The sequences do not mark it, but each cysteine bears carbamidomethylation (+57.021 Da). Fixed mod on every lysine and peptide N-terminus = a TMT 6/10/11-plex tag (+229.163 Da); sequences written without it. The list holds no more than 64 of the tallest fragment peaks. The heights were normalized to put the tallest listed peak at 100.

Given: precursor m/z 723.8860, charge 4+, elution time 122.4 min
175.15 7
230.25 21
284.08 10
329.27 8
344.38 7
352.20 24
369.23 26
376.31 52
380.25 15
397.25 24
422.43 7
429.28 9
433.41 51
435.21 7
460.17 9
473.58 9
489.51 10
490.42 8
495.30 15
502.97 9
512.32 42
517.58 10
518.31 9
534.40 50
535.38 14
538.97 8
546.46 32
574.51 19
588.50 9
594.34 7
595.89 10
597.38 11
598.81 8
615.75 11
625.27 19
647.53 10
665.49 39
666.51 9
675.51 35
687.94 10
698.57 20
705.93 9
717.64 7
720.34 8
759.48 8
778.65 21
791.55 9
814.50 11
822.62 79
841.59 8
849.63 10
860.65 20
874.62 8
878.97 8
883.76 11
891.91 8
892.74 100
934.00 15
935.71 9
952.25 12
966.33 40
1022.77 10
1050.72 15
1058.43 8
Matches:
1. KADCTITM[Oxidation]ADSDFLALMTGK, 0.99
PTMs: oxidation on M8 | Mass error: +3.4 ppm | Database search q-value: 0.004 | From protein: Sterol carrier protein 2 (SCP2, P22307) | Measured neutral mass: 2891.515 Da
Annotated peaks:
mz,ion
376.31,y1
433.41,y2
534.40,y3
535.38,y3 iso1
574.51,b6^2
647.53,y10-H2O^2 or y4-H2O
665.49,y4
666.51,y4 iso1
698.57,b8^2
778.65,y5
791.55,b10^2
849.63,y6
883.76,b12-H2O^2
892.74,b12^2
966.33,b13^2
1022.77,b14^2
1058.43,b15^2

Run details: The sample was taken from Homo sapiens. Proteolysis: trypsin. Instrument: Orbitrap Fusion; fragmentation: HCD. Fragment tolerance: 0.5 m/z.